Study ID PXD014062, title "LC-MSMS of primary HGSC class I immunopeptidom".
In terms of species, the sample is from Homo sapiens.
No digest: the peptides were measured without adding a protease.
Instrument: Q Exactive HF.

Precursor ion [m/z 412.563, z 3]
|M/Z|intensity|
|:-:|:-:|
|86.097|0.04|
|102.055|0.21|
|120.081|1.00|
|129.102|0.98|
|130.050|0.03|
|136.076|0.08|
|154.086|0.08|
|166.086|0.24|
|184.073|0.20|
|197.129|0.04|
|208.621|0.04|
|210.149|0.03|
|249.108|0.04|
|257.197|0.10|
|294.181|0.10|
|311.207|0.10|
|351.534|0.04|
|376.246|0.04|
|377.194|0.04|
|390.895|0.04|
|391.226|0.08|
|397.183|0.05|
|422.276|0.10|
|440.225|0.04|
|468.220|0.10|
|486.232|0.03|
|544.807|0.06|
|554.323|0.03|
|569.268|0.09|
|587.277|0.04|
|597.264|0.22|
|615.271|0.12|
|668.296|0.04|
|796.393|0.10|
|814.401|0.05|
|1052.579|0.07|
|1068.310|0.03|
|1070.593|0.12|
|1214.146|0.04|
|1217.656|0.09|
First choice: EERAEAKKKF
Conf.: very high
PTMs: none; Calculated monoisotopic mass: 1234.6670 Da; Explained intensity: 56%; Bond coverage: 5 of 9; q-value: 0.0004; Source protein: Prolyl hydroxylase EGLN3 (EGLN3, Q9H6Z9); Protein positions: 216-225; Precursor neutral mass: 1234.667 Da
Ions assigned: a1 at 102.055; immonium F at 120.081; y1 at 166.086; int KK at 257.197; y2 at 294.181; y5^2 at 311.207; b3-18 at 397.183; y3 at 422.276; b4-18 at 468.220; b4 at 486.232; a5 at 587.277; b5-18 at 597.264; b5 at 615.271; b6-18 at 668.296; b7-18 at 796.393; b7 at 814.401; b9-18 at 1052.579; b9 at 1070.593